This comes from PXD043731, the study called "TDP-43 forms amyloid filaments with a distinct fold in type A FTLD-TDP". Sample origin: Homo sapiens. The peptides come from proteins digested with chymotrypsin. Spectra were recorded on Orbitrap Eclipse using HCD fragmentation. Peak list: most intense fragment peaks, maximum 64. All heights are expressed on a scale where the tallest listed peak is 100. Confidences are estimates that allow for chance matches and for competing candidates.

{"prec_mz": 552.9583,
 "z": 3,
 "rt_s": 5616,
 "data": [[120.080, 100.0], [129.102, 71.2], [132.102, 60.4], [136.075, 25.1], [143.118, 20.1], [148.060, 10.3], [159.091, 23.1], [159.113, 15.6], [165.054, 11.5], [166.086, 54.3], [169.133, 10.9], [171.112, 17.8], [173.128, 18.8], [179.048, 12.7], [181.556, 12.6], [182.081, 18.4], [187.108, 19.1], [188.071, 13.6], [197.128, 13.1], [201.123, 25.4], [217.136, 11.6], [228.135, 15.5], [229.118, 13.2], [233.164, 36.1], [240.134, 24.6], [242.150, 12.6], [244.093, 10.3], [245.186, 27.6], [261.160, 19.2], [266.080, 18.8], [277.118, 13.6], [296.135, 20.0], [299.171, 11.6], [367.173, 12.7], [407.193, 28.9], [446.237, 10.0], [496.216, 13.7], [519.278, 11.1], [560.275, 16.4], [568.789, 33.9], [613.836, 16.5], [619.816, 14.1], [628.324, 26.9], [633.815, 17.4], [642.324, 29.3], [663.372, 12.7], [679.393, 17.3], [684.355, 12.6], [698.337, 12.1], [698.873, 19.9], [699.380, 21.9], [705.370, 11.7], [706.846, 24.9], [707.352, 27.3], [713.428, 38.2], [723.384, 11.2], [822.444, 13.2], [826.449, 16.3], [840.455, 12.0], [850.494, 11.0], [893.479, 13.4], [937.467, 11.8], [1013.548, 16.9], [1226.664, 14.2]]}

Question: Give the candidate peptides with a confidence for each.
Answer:
1. TGHAEKVGIENFELL (99%)

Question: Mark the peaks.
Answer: 120.08 = Imm-F | 132.10 = y1 | 245.19 = y2 | 296.14 = b3 | 367.17 = b4 | 496.22 = b5 | 519.28 = y14^3+ | 560.28 = b11-NH3^2+ | 568.79 = b11^2+ | 633.82 = b12-NH3^2+ | 642.32 = b12^2+ | 698.34 = b13-NH3^2+ | 705.37 = b7-H2O | 706.85 = b13^2+ | 707.35 = b13^2+ 13C | 723.38 = b7 | 893.48 = b9